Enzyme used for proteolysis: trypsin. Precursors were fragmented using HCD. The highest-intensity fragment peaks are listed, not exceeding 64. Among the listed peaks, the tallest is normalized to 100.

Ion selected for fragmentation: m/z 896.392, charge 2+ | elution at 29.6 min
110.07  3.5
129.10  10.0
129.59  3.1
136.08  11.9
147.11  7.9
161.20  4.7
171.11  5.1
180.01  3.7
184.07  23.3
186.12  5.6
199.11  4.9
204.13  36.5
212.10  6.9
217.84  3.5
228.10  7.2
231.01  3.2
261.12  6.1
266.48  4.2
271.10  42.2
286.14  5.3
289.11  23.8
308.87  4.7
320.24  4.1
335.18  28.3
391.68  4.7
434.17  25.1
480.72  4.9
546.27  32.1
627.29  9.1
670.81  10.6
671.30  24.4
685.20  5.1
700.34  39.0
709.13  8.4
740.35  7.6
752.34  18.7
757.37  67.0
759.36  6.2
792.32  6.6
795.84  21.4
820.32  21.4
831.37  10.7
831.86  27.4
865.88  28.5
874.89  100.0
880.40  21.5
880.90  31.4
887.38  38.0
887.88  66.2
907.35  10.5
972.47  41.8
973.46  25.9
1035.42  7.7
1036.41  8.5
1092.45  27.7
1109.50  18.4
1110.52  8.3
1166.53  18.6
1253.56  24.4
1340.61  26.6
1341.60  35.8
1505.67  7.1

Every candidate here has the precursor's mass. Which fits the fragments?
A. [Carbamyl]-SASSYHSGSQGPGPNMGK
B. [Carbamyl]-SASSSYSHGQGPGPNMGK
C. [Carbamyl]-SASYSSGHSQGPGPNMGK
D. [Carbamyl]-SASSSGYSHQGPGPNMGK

The answer is C, [Carbamyl]-SASYSSGHSQGPGPNMGK.

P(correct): 99%
Annotation: [(110.07, "H immonium"), (129.10, "y(1)-H2O"), (136.08, "Y immonium"), (147.11, "y(1)"), (184.07, "b(2)-H2O"), (186.12, "y(2)-H2O"), (204.13, "y(2)"), (212.10, "internal-PN"), (261.12, "a(3)"), (271.10, "b(3)-H2O"), (289.11, "b(3)"), (335.18, "y(3)"), (434.17, "b(4)-H2O"), (546.27, "y(5)"), (627.29, "y(13)(2+)"), (670.81, "y(14)(2+)"), (700.34, "y(7)"), (740.35, "y(8)-NH3"), (752.34, "y(15)(2+)"), (757.37, "y(8)"), (795.84, "y(16)(2+)"), (820.32, "b(8)"), (831.37, "y(17)(2+)"), (887.38, "precursor-H2O(2+)"), (887.88, "precursor-NH3(2+)"), (907.35, "b(9)"), (972.47, "y(10)"), (1035.42, "b(10)"), (1092.45, "b(11)"), (1109.50, "y(11)"), (1166.53, "y(12)"), (1253.56, "y(13)"), (1340.61, "y(14)")]